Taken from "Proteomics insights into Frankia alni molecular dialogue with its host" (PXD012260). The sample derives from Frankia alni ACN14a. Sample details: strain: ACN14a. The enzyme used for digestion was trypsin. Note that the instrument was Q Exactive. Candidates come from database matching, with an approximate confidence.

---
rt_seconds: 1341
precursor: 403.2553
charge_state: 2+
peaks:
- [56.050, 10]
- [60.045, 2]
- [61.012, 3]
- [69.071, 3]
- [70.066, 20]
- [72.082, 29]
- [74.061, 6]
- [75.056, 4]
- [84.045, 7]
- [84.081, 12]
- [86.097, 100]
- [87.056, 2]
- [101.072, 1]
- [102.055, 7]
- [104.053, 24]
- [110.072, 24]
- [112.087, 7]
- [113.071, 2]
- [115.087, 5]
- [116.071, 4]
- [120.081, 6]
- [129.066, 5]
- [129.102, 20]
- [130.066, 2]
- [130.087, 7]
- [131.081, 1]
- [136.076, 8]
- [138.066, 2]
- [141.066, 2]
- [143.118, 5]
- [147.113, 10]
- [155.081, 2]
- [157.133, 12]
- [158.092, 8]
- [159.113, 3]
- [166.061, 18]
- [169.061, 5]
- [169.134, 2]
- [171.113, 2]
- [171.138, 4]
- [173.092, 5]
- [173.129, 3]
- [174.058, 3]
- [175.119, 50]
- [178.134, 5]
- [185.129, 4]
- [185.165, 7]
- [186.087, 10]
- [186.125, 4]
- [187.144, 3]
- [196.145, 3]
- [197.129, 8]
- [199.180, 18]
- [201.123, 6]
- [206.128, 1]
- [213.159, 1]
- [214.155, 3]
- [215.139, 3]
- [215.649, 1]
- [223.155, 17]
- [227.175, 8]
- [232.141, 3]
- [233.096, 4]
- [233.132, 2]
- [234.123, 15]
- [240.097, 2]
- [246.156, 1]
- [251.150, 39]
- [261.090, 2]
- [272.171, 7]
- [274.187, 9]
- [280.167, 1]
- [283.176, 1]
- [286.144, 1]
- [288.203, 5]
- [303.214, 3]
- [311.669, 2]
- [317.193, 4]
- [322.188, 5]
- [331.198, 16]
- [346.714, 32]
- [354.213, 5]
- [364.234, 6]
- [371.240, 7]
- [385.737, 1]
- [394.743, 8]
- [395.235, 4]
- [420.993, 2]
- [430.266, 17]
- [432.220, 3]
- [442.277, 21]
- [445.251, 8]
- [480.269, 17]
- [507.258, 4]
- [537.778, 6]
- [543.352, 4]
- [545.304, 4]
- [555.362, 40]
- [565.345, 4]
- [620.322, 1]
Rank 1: LHLAPVR, firm
Modified residues: none
Formula: C37H64N12O8
Calculated mass: 804.4970 Da
Mass error: -1.2 ppm
Cleavages seen: 6 of 6
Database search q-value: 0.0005
Protein: Putative gluconeogenesis factor (FRAAL4591, Q0RH02)
Residues: 341-347
Order not shown by the fragments: none
Labelled peaks: P immonium = 70.066, V immonium = 72.082, L/I immonium = 86.097, H immonium = 110.072, R-NH3 immonium = 112.087, int. LA-CO = 157.133, y1-NH3 = 158.092, int. PV-CO = 169.134, y1 = 175.119, int. LA = 185.129, int. PV = 197.129, a2 = 223.155, b2 = 251.150, y2 = 274.187, int. HLA = 322.188, y6++ = 346.714, y3-NH3 = 354.213, b3 = 364.234, y3 = 371.240, p-NH3++ = 394.743, y4 = 442.277, y5 = 555.362